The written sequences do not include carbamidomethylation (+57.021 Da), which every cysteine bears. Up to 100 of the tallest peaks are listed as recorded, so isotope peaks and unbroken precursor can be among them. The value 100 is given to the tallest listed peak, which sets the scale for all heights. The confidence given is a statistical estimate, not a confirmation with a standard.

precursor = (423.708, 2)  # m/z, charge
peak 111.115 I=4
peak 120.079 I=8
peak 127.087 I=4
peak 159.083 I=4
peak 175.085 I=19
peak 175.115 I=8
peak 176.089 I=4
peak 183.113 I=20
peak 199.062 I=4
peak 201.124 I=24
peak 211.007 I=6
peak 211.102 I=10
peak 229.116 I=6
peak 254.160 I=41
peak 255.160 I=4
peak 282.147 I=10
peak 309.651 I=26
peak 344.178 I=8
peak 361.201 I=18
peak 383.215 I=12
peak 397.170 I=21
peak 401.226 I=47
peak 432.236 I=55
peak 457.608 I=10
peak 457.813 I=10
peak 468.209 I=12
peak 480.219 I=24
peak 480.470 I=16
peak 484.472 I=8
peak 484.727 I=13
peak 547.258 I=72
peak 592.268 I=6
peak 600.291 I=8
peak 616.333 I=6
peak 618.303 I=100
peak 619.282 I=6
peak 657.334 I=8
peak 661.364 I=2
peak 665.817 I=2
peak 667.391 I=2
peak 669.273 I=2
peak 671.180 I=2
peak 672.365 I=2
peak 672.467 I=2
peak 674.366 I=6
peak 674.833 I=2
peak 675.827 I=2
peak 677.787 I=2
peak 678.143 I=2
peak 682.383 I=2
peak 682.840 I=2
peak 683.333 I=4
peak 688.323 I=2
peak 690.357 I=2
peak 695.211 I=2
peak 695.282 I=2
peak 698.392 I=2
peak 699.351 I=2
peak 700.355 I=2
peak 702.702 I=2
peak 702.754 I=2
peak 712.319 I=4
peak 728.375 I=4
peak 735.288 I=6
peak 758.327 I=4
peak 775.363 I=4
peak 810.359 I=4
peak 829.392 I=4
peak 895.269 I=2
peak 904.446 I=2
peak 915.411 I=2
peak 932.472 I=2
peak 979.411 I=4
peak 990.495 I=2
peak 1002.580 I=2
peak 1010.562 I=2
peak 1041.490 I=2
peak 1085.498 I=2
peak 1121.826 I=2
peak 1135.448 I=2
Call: EVADAWR - 95%
Calculated monoisotopic mass: 845.4032 Da | Share of listed intensity explained: 48% | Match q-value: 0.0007 | Order not shown by the fragments: E1-V2
Fragment ions: 175.115 is y1, 201.124 is a2, 229.116 is b2, 282.147 is b3-H2O, 309.651 is y5 2+, 344.178 is y2-NH3, 361.201 is y2, 397.170 is b4-H2O, 432.236 is y3, 468.209 is b5-H2O, 547.258 is y4, 600.291 is y5-H2O, 618.303 is y5, 699.351 is y6-H2O, 700.355 is y6-NH3

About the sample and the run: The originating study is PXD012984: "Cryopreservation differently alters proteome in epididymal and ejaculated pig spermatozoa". The sample under study is from Sus scrofa domesticus. Conditions of this sample: material: spermatozoa. The proteins were cleaved with trypsin. The mass spectrometer was TripleTOF 5600.